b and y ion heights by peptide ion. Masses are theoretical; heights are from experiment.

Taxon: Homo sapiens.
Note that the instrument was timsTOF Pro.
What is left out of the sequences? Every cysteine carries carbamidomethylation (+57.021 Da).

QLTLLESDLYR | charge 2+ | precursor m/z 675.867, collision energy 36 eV
451.266 100 y3
456.282 84 b4
566.293 74 y4
653.325 77 y5
782.368 81 y6
895.452 54 y7
1109.584 84 y9

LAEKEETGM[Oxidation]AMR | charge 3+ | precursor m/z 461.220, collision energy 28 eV
306.159 45 y2
377.197 100 y3
524.232 70 y4
534.744 18 y9^2
571.309 60 b5
581.253 53 y5
634.784 74 y11^2
682.301 72 y6
700.351 60 b6
811.344 20 y7
940.386 45 y8
1068.481 15 y9

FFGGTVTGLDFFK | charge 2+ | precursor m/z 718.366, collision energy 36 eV
295.144 91 b2
556.277 93 y4
609.303 100 b6
669.361 92 y5
726.382 23 y6
827.430 47 y7
926.498 85 y8
1141.589 45 y11

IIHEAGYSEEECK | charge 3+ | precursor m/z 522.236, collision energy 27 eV
307.143 100 y2
364.234 70 b3
436.186 61 y3
493.277 47 b4
564.314 47 b5
565.229 66 y4
601.237 59 y10^2
621.336 91 b6
669.767 44 y11^2
694.271 78 y5
781.303 52 y6
784.399 73 b7
871.431 34 b8
944.367 13 y7
1201.468 43 y10

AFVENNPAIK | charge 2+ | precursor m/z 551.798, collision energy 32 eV
260.197 100 y2
428.287 97 y4
561.267 62 b5
656.373 77 y6
785.415 63 y7
884.484 64 y8

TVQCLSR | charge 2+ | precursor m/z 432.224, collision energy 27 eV
329.182 46 b3
375.235 29 y3
489.213 23 b4
535.266 38 y4
663.324 100 y5
762.393 39 y6

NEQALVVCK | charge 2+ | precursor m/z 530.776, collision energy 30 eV
244.093 96 b2
307.143 82 y2
372.151 69 b3
406.212 100 y3
443.188 37 b4
505.280 74 y4
618.364 90 y5
689.401 78 y6
817.460 74 y7
946.503 40 y8

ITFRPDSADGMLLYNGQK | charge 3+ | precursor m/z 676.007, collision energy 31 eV
332.193 67 y3
502.246 96 b9^2
518.309 74 b4
530.757 100 b10^2
596.277 60 b11^2
605.300 46 y11^2
730.388 42 b6
817.420 69 b7
888.457 17 b8
1003.484 55 b9
1060.506 71 b10
1191.546 42 b11
1304.630 50 b12

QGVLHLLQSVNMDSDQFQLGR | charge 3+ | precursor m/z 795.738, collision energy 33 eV
232.140 35 y2
345.224 36 y3
473.283 32 y4
488.782 4 b9^2
538.317 49 b10^2
598.772 47 y10^2
620.352 40 y5
648.383 23 b6
655.793 38 y11^2
748.410 100 y6
761.467 47 b7
812.873 61 y14^2
863.437 31 y7
869.415 50 y15^2
883.431 50 b16^2
889.525 63 b8
950.469 35 y8
976.557 39 b9
994.486 24 y17^2
1020.994 34 b18^2
1065.496 46 y9
1075.626 48 b10
1077.536 36 b19^2
1100.563 42 y19^2
1189.669 36 b11
1196.536 27 y10
1310.579 46 y11
1320.709 5 b12

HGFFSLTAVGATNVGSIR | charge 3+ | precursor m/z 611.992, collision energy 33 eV
531.325 76 y5
576.257 60 b5
645.368 46 y6
689.341 40 b6
746.416 28 y7
790.388 89 b7
817.453 100 y8
861.425 84 b8
874.474 58 y9
973.543 29 y10
1044.580 40 y11

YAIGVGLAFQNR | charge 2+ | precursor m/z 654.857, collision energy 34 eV
405.213 80 b4
564.289 100 y4
635.326 52 y5
674.387 60 b7
748.410 57 y6
805.432 55 y7
904.500 53 y8
961.521 38 y9